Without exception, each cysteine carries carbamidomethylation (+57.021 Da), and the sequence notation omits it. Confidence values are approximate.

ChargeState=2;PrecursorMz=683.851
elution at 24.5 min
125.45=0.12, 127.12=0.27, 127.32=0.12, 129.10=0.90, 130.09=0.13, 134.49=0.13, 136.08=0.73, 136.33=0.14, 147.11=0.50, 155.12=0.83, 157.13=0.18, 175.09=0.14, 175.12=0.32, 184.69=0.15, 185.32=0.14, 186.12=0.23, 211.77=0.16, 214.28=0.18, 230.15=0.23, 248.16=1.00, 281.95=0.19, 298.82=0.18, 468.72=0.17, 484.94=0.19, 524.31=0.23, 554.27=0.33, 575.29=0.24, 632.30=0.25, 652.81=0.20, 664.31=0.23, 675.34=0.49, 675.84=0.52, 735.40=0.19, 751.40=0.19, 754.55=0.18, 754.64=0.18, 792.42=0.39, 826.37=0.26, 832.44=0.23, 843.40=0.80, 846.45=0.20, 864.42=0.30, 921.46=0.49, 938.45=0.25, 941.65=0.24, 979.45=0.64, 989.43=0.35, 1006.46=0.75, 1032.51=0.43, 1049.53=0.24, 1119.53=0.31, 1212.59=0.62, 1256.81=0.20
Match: [Delta:H(2)C(2)]-KYQEGPNYITK - 0.90
PTMs: an acetaldehyde adduct on the N-terminus; Explained intensity: 63%; From protein: YD repeat-containing protein (Fjoh_1170, A5FKR2); Location: 107-117; Taxon: Flavobacterium johnsoniae
Fragment assignments:
248.16	y2
129.10	y1-H2O
155.12	b1
843.40	b7
1006.46	b8
136.08	immonium Y
1212.59	y10
675.84	p-NH3++ isotope
147.11	y1
921.46	y8
675.34	p-NH3++
1032.51	y9-NH3
792.42	y7
989.43	b8-NH3
127.12	a1
826.37	b7-NH3
632.30	b5
1049.53	y9
575.29	b4
230.15	y2-H2O
524.31	y4
735.40	y6
130.09	y1-NH3

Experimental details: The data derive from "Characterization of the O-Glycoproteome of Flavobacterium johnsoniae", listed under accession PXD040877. The analysed material came from Flavobacterium johnsoniae UW101. The sample: strain: UW101; extract: SDS-PAGE gel bands, trypsin digest. The peptides result from digestion with trypsin. MS instrument: Orbitrap Fusion Lumos.